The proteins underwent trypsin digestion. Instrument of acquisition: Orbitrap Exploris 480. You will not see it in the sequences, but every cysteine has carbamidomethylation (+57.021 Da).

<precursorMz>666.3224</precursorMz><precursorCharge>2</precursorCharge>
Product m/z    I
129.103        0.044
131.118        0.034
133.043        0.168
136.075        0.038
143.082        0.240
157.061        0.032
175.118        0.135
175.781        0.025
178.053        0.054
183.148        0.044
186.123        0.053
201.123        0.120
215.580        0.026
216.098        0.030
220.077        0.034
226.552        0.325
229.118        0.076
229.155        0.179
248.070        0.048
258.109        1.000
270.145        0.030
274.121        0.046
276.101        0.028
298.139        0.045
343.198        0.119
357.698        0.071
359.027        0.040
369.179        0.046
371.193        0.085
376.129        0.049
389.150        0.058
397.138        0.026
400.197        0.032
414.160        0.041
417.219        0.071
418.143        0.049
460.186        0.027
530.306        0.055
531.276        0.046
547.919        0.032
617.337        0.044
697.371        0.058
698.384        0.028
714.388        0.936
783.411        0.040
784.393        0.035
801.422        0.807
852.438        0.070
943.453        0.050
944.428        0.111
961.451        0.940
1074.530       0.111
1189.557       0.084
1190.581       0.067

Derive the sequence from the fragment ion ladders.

With a charge of 2+, the precursor at m/z 666.3224 amounts to 1330.630 Da as a neutral molecule.

y series read C-terminus first; origin at water plus a proton (19.018):
y1 175.118: +156.100 = R
y3 417.219: +242.101 = possibly N + Q (order not shown)
y4 530.306: +113.087 = L/I
y5 617.337: +87.031 = S
y6 714.388: +97.051 = P
y7 801.422: +87.034 = S
y8 961.451: +160.029 = C(+57.02)
y9 1074.530: +113.079 = L/I
y10 1189.557: +115.027 = D
Taking the last y ion from MH+ leaves 142.08 = a gap consistent with A + A

The b ions, taken from the N-terminus, build up from a proton (1.007):
b2 143.082: +142.075 = a gap consistent with A + A
b3 258.109: +115.027 = D
b4 371.193: +113.084 = L/I

Putting the steps together: {142.075}DLCSPSL{242.101}R. This is not a full sequence. Mass does not tell L from I, so L stands for either.

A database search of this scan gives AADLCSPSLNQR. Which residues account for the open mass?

Gap 142.075 -> AA (142.074)
Gap 242.101 -> NQ (242.102)
Calculated mass 1330.630 Da; observed 1330.630 Da.

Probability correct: 99%
Fragment ions:
  175.12 y1
  417.22 y3
  530.31 y4
  617.34 y5
  714.39 y6
  357.70 y6++
  801.42 y7
  961.45 y8
  1074.53 y9
  1189.56 y10
  143.08 b2
  258.11 b3
  371.19 b4
  400.20 y3-NH3
  783.41 y7-H2O
  784.39 y7-NH3
  944.43 y8-NH3
  343.20 a4
  201.12 internal SL
  220.08 internal CS-CO
  229.12 internal DL
  248.07 internal CS
  274.12 internal LC
  389.15 internal DLC
  460.19 internal ADLC
  133.04 immonium C(cam)